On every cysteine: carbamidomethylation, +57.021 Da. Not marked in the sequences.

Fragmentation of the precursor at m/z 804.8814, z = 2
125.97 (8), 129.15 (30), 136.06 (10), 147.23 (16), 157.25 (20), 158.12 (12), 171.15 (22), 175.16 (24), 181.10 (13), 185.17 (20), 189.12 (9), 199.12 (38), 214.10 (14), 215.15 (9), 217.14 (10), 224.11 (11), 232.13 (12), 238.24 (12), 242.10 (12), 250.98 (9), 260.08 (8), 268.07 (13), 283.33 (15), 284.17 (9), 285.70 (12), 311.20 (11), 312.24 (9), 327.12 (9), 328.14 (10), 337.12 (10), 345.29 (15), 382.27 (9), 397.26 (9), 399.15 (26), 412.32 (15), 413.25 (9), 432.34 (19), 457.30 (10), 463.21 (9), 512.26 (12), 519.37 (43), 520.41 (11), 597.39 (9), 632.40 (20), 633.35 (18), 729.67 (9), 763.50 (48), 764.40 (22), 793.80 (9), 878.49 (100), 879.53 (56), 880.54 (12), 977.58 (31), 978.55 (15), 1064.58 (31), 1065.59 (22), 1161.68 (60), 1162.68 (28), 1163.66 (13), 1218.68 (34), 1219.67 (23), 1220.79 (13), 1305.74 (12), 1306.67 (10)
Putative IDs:
1) ESSSGPSVDMLSSLGR (confidence 0.99)
Molecular formula: C64H109N19O27S | Explained intensity: 59% | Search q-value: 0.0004 | From protein: Kinase suppressor of ras 1 (Ksr1, A0A8I6AAT0)
Peak assignments:
  157.25 y1-H2O
  175.16 y1
  189.12 a2
  199.12 b2-H2O
  217.14 b2
  232.13 y2
  345.29 y3
  432.34 y4
  519.37 y5
  520.41 y5 iso1
  632.40 y6 or b7
  763.50 y7
  764.40 y7 iso1
  878.49 y8
  879.53 y8 iso1
  977.58 y9
  978.55 y9 iso1
  1064.58 y10
  1065.59 y10 iso1
  1161.68 y11
  1162.68 y11 iso1
  1218.68 y12
  1219.67 y12 iso1
  1305.74 y13
  1306.67 y13 iso1

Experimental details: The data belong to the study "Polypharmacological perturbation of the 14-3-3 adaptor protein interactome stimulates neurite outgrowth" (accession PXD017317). Species sampled: Rattus norvegicus. Recorded for this sample: material: cortical neuron lysate; time: 7 days in vitro; extract: GST-14-3-3 epsilon pull-down. The sample was digested using trypsin. Spectrometer: Orbitrap Fusion. Expect fragment mass errors of up to 0.5 m/z.